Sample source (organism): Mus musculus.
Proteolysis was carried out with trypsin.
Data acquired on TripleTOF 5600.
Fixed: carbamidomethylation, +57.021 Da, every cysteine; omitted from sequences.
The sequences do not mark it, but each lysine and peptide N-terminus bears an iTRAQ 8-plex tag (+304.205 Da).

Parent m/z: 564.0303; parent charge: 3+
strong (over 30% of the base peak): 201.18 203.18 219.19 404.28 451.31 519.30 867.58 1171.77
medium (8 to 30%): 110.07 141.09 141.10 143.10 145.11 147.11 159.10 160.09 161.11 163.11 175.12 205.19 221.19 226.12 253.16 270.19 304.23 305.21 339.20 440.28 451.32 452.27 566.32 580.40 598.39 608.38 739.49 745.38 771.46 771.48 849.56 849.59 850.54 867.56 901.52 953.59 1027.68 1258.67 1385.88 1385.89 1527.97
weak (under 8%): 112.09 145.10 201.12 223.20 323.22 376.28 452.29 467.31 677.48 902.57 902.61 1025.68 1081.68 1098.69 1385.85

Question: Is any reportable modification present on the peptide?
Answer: None to report.

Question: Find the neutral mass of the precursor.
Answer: 1689.069 Da, where the mass equals 3 times (m/z − 1.00728).

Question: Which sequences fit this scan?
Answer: VDIRPQLLK, probability 98%

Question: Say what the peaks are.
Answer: 519.30: b2 | 1171.77: y7 | 404.28: b1 | 305.21: tag ion | 339.20: PQL internal | 451.32: y1 | 771.46: b4-17 | 677.48: y3 | 902.61: y5 | 376.28: a1 | 112.09: immonium R-17

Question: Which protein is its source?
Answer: Heterochromatin protein 1-binding protein 3 (Hp1bp3, Q3TEA8), residues 294 to 302.

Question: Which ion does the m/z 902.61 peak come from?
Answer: At m/z 902.61 the ion is y5, which denotes the last 5 residues (PQLLK), charge 1+.

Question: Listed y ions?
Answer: y1, y3, y5 and y7.